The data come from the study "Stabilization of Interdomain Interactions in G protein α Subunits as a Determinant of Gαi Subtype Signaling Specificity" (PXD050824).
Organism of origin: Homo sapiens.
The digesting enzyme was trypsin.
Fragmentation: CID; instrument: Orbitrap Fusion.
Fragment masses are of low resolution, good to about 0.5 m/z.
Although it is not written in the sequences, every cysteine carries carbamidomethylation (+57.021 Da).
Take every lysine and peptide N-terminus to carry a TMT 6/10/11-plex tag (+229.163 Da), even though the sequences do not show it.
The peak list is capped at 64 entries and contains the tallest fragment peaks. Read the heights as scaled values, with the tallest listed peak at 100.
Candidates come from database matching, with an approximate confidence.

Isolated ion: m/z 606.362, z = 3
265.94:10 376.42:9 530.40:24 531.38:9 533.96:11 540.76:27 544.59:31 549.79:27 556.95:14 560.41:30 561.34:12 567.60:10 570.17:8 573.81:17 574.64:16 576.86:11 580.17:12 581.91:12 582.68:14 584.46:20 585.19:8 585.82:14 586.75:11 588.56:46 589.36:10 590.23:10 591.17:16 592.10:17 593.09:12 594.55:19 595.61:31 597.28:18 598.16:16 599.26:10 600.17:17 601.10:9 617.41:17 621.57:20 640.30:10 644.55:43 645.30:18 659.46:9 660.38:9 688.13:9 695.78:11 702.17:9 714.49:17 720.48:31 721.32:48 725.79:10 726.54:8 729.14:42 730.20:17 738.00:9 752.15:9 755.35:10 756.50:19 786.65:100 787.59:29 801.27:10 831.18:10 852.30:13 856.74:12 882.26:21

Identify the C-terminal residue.
Lysine, symbol K.

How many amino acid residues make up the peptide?
It contains 13 residues.

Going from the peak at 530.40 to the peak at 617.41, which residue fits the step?
The separation is 87.01, consistent with serine (S) at residue mass 87.03.

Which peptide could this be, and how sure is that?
{"RFTPPSTALSPGK": "probable"}

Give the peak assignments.
721.32: b12(2+) | 644.55: b10(2+) | 544.59: b8(2+) | 530.40: y3 | 617.41: y4 | 376.42: y1 | 531.38: y3 M+1

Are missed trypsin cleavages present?
No cut occurred after R1, so the count is 1.